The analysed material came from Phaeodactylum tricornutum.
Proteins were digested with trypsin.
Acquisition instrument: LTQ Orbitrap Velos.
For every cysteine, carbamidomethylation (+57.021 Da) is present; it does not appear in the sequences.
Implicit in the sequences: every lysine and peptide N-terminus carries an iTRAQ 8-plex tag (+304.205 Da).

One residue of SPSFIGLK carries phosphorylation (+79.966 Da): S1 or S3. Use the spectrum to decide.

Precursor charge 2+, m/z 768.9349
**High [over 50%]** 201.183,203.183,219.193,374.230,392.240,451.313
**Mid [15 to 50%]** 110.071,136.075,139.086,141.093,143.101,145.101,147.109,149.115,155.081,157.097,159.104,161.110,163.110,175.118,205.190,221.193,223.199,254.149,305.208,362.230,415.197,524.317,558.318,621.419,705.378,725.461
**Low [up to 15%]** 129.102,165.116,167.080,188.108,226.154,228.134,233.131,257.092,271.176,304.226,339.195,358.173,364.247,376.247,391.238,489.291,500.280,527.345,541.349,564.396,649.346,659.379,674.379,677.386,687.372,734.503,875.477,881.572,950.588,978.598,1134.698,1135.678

The ion evidence from b1+ at 392.240 and b2+ at 489.291 matches a modified S3 and not a modification on S1. Site: S3. Peptide: SPS(ph)FIGLK.

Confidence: confident
Fragment assignments: cleaved tag 305.208 | a1+ 364.247 | b1+ 392.240 | y1+ 451.313 | b2+ 489.291 | y7-H3PO4++ 524.317 | b3-H3PO4+ 558.318 | y2+ 564.396 | y3+ 621.419 | b4-H3PO4+ 705.378 | y4+ 734.503 | b6-H3PO4+ 875.477 | y5+ 881.572 | y6-H3PO4+ 950.588